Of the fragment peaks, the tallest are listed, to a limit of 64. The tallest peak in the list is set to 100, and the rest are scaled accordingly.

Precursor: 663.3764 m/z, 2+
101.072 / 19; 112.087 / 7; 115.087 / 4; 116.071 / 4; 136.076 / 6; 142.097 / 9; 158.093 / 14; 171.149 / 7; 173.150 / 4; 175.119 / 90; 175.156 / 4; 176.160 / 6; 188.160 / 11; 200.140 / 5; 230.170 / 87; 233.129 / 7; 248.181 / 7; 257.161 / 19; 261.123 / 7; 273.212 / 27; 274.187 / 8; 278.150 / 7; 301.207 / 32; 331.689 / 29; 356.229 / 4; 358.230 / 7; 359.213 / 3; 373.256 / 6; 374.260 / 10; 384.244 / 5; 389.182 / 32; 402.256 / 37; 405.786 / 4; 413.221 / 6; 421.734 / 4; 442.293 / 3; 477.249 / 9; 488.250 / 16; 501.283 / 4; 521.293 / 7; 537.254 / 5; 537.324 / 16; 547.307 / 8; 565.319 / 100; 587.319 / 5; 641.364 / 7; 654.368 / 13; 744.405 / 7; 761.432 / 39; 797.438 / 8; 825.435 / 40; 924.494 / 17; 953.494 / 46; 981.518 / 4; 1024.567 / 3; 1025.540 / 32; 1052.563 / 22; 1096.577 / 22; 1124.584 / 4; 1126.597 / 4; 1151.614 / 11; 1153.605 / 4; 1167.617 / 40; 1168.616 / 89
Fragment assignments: 101.07 (immonium Q), 112.09 (immonium R-NH3), 136.08 (immonium Y), 158.09 (y(1)-NH3), 175.12 (y(1)), 230.17 (tag ion), 233.13 (YP-CO internal), 257.16 (y(2)-NH3), 261.12 (YP internal), 273.21 (a(1)), 274.19 (y(2)), 301.21 (b(1)), 356.23 (y(3)-NH3), 373.26 (y(3)), 374.26 (a(2)), 384.24 (b(2)-H2O), 389.18 (PYQ internal), 402.26 (b(2)), 488.25 (PYQV internal), 537.32 (a(3)), 547.31 (b(3)-H2O), 565.32 (b(3)), 587.32 (PYQVV internal), 654.37 (parent-H2O++), 744.41 (y(6)-NH3), 761.43 (y(6)), 797.44 (a(5)), 825.44 (b(5)), 924.49 (y(7)), 953.49 (b(6)), 1024.57 (a(7)), 1025.54 (y(8)), 1052.56 (b(7))
Proposed sequence: [TMT6plex]-ATYPYQVVR
Confidence in the match: high
Not ruled out: none
PTMs: a TMT 6/10/11-plex tag on the N-terminus
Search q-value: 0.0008
Measured neutral mass: 1324.738 Da

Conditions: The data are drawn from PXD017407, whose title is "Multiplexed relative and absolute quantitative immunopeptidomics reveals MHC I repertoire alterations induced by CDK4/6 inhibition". The material is from Homo sapiens. Experimental condition: strain: SK-MEL-28; material: cultured cells; extract: MHC class I immunoprecipitated peptides. The enzyme used for digestion was trypsin. Spectra were acquired by HCD fragmentation; the instrument was Q Exactive HF.